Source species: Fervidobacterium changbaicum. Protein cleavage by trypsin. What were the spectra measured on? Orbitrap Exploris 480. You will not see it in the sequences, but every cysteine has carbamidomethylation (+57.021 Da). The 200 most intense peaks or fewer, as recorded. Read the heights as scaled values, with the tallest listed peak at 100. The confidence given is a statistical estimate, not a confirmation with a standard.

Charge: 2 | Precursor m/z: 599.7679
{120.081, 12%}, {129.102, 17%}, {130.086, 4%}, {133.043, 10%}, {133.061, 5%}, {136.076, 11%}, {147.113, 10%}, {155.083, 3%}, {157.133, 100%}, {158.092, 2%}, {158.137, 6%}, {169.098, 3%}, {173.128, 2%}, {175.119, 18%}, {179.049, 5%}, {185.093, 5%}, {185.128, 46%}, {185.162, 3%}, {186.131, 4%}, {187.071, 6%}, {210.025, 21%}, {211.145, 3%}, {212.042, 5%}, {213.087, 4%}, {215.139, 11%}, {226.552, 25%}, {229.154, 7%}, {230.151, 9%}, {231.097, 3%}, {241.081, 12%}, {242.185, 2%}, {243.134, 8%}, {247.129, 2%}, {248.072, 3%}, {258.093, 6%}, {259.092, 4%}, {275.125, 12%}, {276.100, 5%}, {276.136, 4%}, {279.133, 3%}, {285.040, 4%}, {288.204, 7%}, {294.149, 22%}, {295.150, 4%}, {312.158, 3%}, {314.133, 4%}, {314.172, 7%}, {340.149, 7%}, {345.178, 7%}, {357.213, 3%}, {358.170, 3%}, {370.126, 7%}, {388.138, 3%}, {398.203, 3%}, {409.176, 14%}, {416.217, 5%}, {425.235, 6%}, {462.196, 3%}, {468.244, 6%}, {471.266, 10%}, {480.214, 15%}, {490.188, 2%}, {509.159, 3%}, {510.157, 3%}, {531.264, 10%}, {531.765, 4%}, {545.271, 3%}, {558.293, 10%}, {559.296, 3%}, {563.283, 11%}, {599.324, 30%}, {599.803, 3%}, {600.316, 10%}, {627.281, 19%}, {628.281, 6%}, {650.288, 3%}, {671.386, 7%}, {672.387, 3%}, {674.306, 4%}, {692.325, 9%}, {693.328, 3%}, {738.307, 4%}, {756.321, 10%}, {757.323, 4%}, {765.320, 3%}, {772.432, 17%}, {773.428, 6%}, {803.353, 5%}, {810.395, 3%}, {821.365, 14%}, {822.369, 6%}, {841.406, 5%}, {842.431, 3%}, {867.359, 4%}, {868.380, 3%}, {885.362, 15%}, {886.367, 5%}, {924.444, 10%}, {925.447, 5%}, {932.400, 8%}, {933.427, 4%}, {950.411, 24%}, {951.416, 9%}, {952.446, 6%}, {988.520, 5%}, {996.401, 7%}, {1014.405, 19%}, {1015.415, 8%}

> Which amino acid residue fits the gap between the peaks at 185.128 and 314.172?
Gap 129.044: glutamate (E), residue mass 129.043.

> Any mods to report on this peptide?
Yes, it has oxidation on M9.

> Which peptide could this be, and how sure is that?
ALEEEFADM[Oxidation]K (99%)

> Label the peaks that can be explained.
157.13: a2, 185.13: b2, 950.41: y8-64, 294.15: y2, 627.28: y5, 1014.41: y8, 129.10: y1-18, 885.36: y7, 480.21: y4, 821.37: y7-64, 409.18: y3, 120.08: immonium F, 563.28: y5-64, 756.32: y6, 147.11: y1, 951.42: y8-64 13C, 230.15: y2-64, 692.33: y6-64, 1015.42: y8 13C, 370.13: int EEE-18, 314.17: b3, 996.40: y8-18, 345.18: y3-64, 822.37: y7-64 13C, 628.28: y5 13C, 158.14: a2 13C, 416.22: y4-64, 886.37: y7 13C, 130.09: y1-17, 867.36: y7-18, 186.13: b2 13C, 276.14: y2-18, 738.31: y6-18, 295.15: y2 13C, 757.32: y6 13C, 693.33: y6-64 13C, 388.14: int EEE, 462.20: y4-18